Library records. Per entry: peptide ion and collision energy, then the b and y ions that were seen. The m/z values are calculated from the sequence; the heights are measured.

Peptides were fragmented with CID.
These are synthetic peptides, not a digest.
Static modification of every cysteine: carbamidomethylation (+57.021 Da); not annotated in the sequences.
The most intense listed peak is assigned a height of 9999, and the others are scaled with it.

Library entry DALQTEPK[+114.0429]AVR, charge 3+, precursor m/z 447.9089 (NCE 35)
914.5054,100 "y(7)";
684.4152,400 "y(5)";
658.3043,800 "b(6)";
613.8462,100 "y(10) 2+";
578.3276,7201 "y(9) 2+";
529.2617,200 "b(5)";
521.7856,2199 "y(8) 2+";
457.7563,800 "y(7) 2+";
428.2140,300 "b(4)";
407.2325,400 "y(6) 2+";
345.2245,500 "y(3)";
342.7112,9999 "y(5) 2+";
300.1554,600 "b(3)";
294.1848,200 "y(4) 2+";
274.1874,100 "y(2)";
187.0713,900 "b(2)";
175.1190,100 "y(1)"

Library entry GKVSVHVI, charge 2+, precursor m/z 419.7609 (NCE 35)
707.4199,1700 "b(7)";
653.3981,9999 "y(6)";
608.3515,4899 "b(6)";
554.3297,4899 "y(5)";
471.2926,800 "b(5)";
467.2976,900 "y(4)";
391.2502,1999 "y(7) 2+";
372.2242,400 "b(4)";
368.2292,2300 "y(3)";
354.2136,9301 "b(7) 2+";
327.2027,200 "y(6) 2+";
304.6794,3501 "b(6) 2+";
285.1921,1600 "b(3)";
277.6685,100 "y(5) 2+";
236.1499,100 "b(5) 2+";
231.1703,1500 "y(2)";
186.6157,300 "b(4) 2+";
186.1237,4499 "b(2)";
132.1019,700 "y(1)"

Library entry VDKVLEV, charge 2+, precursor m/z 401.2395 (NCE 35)
702.4033,3947 "y(6)";
684.3926,9999 "b(6)";
587.3763,4604 "y(5)";
555.3501,3684 "b(5)";
459.2813,526 "y(4)";
442.2660,789 "b(4)";
360.2129,658 "y(3)";
351.7053,4343 "y(6) 2+";
343.1976,1316 "b(3)";
342.7000,4868 "b(6) 2+";
294.1918,263 "y(5) 2+";
247.1288,1316 "y(2)";
215.1026,2632 "b(2)";
118.0863,1316 "y(1)"

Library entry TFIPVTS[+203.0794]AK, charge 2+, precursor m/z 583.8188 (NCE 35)
918.5142,1700 "y(7)";
805.4302,9999 "y(6)";
609.3090,100 "y(4)";
558.3286,100 "b(5)";
508.2613,100 "y(3)";
459.7608,1400 "y(7) 2+";
403.2187,400 "y(6) 2+";
362.2074,2500 "b(3)";
249.1234,3701 "b(2)"

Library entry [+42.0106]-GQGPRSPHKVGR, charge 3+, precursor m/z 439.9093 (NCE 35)
859.4169,1600 "b(8)";
722.3580,600 "b(7)";
693.4155,400 "y(6)";
625.3052,1600 "b(6)";
609.8444,600 "y(11) 2+";
596.3627,1300 "y(5)";
572.3045,600 "b(11) 2+";
545.8151,9999 "y(10) 2+";
543.7938,1400 "b(10) 2+";
538.2732,1899 "b(5)";
517.3043,4499 "y(9) 2+";
494.2596,6298 "b(9) 2+";
468.7780,500 "y(8) 2+";
459.3038,7797 "y(4)";
430.2121,7201 "b(8) 2+";
390.7274,700 "y(7) 2+";
382.1721,500 "b(4)";
361.6826,1300 "b(7) 2+";
347.2114,1300 "y(6) 2+";
331.2088,6201 "y(3)";
313.1562,500 "b(6) 2+";
298.6850,1400 "y(5) 2+";
285.1194,1000 "b(3)";
269.6403,200 "b(5) 2+";
232.1404,800 "y(2)";
230.1555,500 "y(4) 2+";
228.0979,1600 "b(2)";
175.1190,700 "y(1)"

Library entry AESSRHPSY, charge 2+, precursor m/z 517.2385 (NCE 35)
833.3900,2099 "y(7)";
746.3580,600 "y(6)";
668.3110,9999 "b(6)";
659.3260,200 "y(5)";
531.2521,1100 "b(5)";
503.2249,800 "y(4)";
481.7200,500 "y(8) 2+";
426.7016,5698 "b(8) 2+";
417.1987,7402 "y(7) 2+";
383.1855,700 "b(7) 2+";
373.6826,200 "y(6) 2+";
366.1660,6899 "y(3)";
334.6592,200 "b(6) 2+";
269.1132,800 "y(2)";
201.0870,500 "b(2)";
182.0812,500 "y(1)"

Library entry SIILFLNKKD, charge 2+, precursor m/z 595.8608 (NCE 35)
990.5983,2600 "y(8)";
929.5818,1100 "b(8)";
877.5142,5000 "y(7)";
801.4869,400 "b(7)";
764.4301,7699 "y(6)";
687.4440,700 "b(6)";
617.3617,4099 "y(5)";
574.3599,7597 "b(5)";
552.3448,1700 "y(9) 2+";
529.3420,3999 "b(9) 2+";
504.2776,2800 "y(4)";
495.8028,9999 "y(8) 2+";
465.2946,700 "b(8) 2+";
439.2607,1100 "y(7) 2+";
427.2915,2099 "b(4)";
390.2347,500 "y(3)";
382.7187,900 "y(6) 2+";
314.2074,4899 "b(3)";
262.1397,800 "y(2)";
201.1234,3200 "b(2)"

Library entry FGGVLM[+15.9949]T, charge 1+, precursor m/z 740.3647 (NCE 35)
621.3065,9999 "b(6)";
593.2963,2400 "y(6)";
536.2748,600 "y(5)";
479.2534,300 "y(4)";
474.2711,3798 "b(5)";
380.1850,2199 "y(3)";
361.1870,800 "b(4)";
267.1009,1000 "y(2)";
262.1186,300 "b(3)"

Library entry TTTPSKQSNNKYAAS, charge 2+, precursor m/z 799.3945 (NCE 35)
1395.6863,200 "y(13)";
1294.6385,2500 "y(12)";
1197.5858,300 "y(11)";
1187.6014,2500 "b(11)";
1110.5538,400 "y(10)";
1059.5065,1700 "b(10)";
982.4589,700 "y(9)";
945.4636,1000 "b(9)";
854.4003,1100 "y(8)";
831.4207,600 "b(8)";
767.3682,1500 "y(7)";
748.8706,1500 "y(14) 2+";
746.8732,8300 "b(14) 2+";
744.3887,1300 "b(7)";
711.3546,5698 "b(13) 2+";
698.3468,5400 "y(13) 2+";
675.8361,5600 "b(12) 2+";
653.3253,600 "y(6)";
647.8229,9999 "y(12) 2+";
616.3301,400 "b(6)";
599.2966,700 "y(11) 2+";
594.3044,600 "b(11) 2+";
539.2824,400 "y(5)";
411.1874,500 "y(4)"

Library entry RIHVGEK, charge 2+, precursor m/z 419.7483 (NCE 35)
692.3839,9999 "b(6)";
682.3882,500 "y(6)";
569.3042,700 "y(5)";
563.3412,2700 "b(5)";
506.3198,5000 "b(4)";
432.2453,2300 "y(4)";
407.2514,3999 "b(3)";
346.6956,3501 "b(6) 2+";
341.6978,100 "y(6) 2+";
333.1768,4499 "y(3)";
285.1557,1200 "y(5) 2+";
282.1743,1100 "b(5) 2+";
276.1554,600 "y(2)";
270.1924,500 "b(2)";
253.6635,400 "b(4) 2+";
147.1128,1700 "y(1)"

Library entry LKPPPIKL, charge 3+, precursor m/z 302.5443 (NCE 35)
470.3337,8749 "y(4)";
396.7707,9999 "y(7) 2+";
373.2809,5000 "y(3)";
339.2391,1250 "b(3)";
332.7232,9999 "y(6) 2+";
267.1759,2500 "b(5) 2+";
242.1863,2500 "b(2)"

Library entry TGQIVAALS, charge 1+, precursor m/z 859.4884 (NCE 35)
758.4407,300 "y(8)";
754.4457,9999 "b(8)";
701.4192,300 "y(7)";
641.3617,2400 "b(7)";
570.3246,700 "b(6)";
499.2875,600 "b(5)";
460.2766,200 "y(5)";
400.2191,100 "b(4)"

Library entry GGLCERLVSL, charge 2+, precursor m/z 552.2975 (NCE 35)
972.4931,500 "b(9)";
885.4611,9999 "b(8)";
876.4608,500 "y(7)";
786.3927,1100 "b(7)";
716.4301,500 "y(6)";
673.3086,400 "b(6)";
587.3875,400 "y(5)";
523.7868,200 "y(9) 2+";
517.2075,200 "b(5)";
495.2761,500 "y(8) 2+";
486.7502,3999 "b(9) 2+";
443.2342,1700 "b(8) 2+";
438.7340,400 "y(7) 2+";
431.2864,100 "y(4)";
393.7000,100 "b(7) 2+";
388.1649,200 "b(4)";
318.2024,300 "y(3)";
228.1343,100 "b(3)";
219.1339,4499 "y(2)"

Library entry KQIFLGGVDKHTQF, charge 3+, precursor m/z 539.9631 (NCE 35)
1101.5687,100 "y(10)";
1086.6306,100 "b(10)";
988.4847,400 "y(9)";
958.5356,500 "b(9)";
931.4632,200 "y(8)";
874.4418,100 "y(7)";
843.5087,300 "b(8)";
775.3734,1200 "y(6)";
745.3936,9999 "y(13) 2+";
744.4403,1700 "b(7)";
726.9016,2199 "b(13) 2+";
687.4188,700 "b(6)";
681.3643,3401 "y(12) 2+";
662.8723,3200 "b(12) 2+";
660.3464,800 "y(5)";
630.3973,1100 "b(5)";
624.8222,1500 "y(11) 2+";
612.3484,1100 "b(11) 2+";
551.2880,400 "y(10) 2+";
532.2514,1300 "y(4)";
517.3133,1100 "b(4)";
494.7460,700 "y(9) 2+";
479.7715,6801 "b(9) 2+";
466.2352,800 "y(8) 2+";
437.7245,300 "y(7) 2+";
422.2580,1000 "b(8) 2+";
395.1925,800 "y(3)";
388.1903,600 "y(6) 2+";
372.7238,200 "b(7) 2+";
370.2449,400 "b(3)";
344.2130,200 "b(6) 2+";
330.6768,800 "y(5) 2+";
315.7023,100 "b(5) 2+";
294.1448,400 "y(2)";
257.1608,200 "b(2)";
185.6261,200 "b(3) 2+";
166.0863,700 "y(1)"